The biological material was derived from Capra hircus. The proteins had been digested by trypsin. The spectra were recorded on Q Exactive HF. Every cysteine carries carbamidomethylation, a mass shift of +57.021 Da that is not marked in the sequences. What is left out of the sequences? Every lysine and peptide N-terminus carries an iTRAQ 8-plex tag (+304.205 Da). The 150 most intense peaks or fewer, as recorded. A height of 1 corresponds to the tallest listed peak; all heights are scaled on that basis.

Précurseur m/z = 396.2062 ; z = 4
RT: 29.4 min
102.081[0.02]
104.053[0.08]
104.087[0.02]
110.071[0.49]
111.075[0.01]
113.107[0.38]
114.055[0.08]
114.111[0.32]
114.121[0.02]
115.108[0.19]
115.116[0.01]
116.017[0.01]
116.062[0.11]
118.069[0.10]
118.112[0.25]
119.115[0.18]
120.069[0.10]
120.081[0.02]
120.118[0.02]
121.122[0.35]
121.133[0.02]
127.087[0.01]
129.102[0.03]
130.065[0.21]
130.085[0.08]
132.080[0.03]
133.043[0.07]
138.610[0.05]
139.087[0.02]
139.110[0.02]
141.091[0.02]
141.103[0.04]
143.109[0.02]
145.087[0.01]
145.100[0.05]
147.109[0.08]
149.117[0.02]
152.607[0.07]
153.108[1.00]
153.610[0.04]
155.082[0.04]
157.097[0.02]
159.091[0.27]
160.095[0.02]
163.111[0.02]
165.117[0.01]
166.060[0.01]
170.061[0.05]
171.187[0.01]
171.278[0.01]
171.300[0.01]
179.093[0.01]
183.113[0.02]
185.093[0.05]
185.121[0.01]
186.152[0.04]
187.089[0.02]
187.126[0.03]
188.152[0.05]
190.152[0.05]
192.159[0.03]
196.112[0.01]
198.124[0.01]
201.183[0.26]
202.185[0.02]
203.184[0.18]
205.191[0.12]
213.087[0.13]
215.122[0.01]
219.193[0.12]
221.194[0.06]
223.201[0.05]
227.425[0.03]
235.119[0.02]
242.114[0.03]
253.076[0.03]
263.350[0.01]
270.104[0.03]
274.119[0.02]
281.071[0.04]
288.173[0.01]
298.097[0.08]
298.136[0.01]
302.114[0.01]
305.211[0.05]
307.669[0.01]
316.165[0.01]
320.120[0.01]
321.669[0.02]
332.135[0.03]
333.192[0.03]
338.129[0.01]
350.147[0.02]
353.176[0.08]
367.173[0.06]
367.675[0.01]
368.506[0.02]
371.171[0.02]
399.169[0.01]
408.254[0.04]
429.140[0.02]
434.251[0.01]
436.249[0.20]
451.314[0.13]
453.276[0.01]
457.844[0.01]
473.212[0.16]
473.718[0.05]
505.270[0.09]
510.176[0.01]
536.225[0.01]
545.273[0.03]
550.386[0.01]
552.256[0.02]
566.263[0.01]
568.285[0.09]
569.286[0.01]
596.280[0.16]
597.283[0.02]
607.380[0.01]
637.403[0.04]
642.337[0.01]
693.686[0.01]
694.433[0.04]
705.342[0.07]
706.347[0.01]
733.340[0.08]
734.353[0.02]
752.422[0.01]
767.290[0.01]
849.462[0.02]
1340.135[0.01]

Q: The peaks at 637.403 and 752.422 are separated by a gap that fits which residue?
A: The separation is 115.019, consistent with aspartate (D) at residue mass 115.027.

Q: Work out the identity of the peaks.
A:
110.07 imm H
113.11 reporter
121.12 reporter
114.11 reporter
159.09 imm W
118.11 reporter
436.25 b1
115.11 reporter
119.12 reporter
473.21 b5++
596.28 b2
451.31 y1
568.29 a2
733.34 b3
104.05 imm M
133.04 imm C(cam)
705.34 a3
367.17 b3++
473.72 b5++ isotope
305.21 whole tag
408.25 a1
637.40 y2
160.10 imm W isotope
114.12 reporter
597.28 b2 isotope
120.12 reporter
849.46 y4
706.35 a3 isotope
367.68 b3++ isotope
569.29 a2 isotope
115.12 reporter
111.08 imm H isotope
510.18 int(CHPD)
752.42 y3
536.23 int(HPDW)

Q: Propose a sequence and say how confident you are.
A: MCHPDWK
Match confidence: firm

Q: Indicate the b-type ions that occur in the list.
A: b1, b2, b3 and b5.

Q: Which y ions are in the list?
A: y1, y2, y3 and y4.

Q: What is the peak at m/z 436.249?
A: The signal at m/z 436.249 is annotated b1: the first residue (M), charge 1+.

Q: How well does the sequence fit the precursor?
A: Error in ppm: -6.1 (calculated m/z 396.2086).